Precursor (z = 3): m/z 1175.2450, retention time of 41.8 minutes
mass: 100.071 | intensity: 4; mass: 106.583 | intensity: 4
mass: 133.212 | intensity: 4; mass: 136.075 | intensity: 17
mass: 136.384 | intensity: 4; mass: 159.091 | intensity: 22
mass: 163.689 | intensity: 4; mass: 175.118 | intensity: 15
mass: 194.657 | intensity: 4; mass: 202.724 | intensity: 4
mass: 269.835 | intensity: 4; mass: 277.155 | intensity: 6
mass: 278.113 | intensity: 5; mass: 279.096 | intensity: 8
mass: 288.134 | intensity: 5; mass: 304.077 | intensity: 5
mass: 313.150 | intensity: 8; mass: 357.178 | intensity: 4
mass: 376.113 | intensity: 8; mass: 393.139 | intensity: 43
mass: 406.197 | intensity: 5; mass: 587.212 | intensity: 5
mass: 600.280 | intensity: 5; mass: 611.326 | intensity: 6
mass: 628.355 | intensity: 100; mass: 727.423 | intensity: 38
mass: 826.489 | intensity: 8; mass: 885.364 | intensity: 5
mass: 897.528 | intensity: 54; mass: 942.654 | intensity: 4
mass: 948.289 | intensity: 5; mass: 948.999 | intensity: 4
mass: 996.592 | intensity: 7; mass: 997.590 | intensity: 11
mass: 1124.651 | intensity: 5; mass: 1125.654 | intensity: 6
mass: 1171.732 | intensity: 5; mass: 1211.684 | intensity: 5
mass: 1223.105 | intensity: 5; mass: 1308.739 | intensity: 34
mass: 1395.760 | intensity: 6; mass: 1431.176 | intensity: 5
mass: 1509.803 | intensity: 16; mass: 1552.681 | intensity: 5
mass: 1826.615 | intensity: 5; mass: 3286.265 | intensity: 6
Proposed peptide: YNDYLEVQEMTDITWLNSPSQVAVVPWGLR
Conf.: 90%
Chemical formula: C160H239N39O49S | Precursor mass error: +0.1 ppm | Explained intensity: 80% | Cleavages seen: 13 of 29 | Taxon: Homo sapiens | Neutral mass: 3522.713 Da | Residues the ladder does not order: Y1-N2, Y4-L16, P26-L29
Peaks accounted for: y5 (628.355), y8 (897.528), b3 (393.139), y6 (727.423), y12 (1308.739), imm W (159.091), imm Y (136.075), y14 (1509.803), y1 (175.118), b3-NH3 (376.113), y7 (826.489), int. DY (279.096), int. PSQ (313.150), y9 (996.592), y13 (1395.760), y5-NH3 (611.326), int. YL (277.155), y10 iso1 (1125.654), y10 (1124.651), b2 (278.113), y11 (1211.684), int. TW (288.134), int. YLE (406.197), int. EVQ (357.178)

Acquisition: Sample organism: Homo sapiens. Sample conditions: method: PRM, Q Exactive, gel band 75-150 kDa; material: recombinant human full-length alpha-Klotho protein (control). Protein cleavage by trypsin. Tandem mass spectra were obtained by HCD.